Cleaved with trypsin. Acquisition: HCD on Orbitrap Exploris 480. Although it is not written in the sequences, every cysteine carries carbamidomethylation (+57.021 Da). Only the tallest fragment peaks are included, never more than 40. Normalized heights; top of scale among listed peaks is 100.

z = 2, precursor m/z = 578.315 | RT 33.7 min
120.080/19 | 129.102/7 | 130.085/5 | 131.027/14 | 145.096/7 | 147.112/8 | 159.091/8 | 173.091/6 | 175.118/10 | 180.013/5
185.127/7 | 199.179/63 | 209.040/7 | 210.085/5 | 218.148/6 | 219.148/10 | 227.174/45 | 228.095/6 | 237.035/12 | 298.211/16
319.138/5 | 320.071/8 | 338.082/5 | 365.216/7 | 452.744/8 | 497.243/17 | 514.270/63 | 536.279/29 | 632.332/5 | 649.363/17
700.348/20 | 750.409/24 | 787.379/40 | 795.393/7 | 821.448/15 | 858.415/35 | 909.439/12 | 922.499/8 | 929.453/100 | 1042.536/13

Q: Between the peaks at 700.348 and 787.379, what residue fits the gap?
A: The observed gap, 87.031, agrees with the residue mass of serine (S), 87.032.

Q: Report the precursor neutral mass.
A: The value is 1154.615 Da, the product of (m/z − 1.00728) and 2.

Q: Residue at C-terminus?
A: R = arginine.

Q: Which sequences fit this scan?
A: {"ILAASWPQNR": 0.99}

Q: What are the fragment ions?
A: 175.118 y1 +R; 514.270 y4 +PQN; 700.348 y5 +W; 787.379 y6 +S; 858.415 y7 +A; 929.453 y8 +A; 1042.536 y9 +L; 227.174 b2 +IL; 298.211 b3 +A; 497.243 y4-NH3; 199.179 a2; 185.127 LA internal; 159.091 immonium W

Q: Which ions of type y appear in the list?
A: y1, y4, y5, y6, y7, y8 and y9.

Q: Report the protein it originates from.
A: DNA repair protein complementing XP-C cells (XPC, Q01831), residues 899 to 908.

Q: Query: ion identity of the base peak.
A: For m/z 929.453, the assignment is y8: the last 8 residues (AASWPQNR), charge 1+.

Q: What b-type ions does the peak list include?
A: b2 and b3.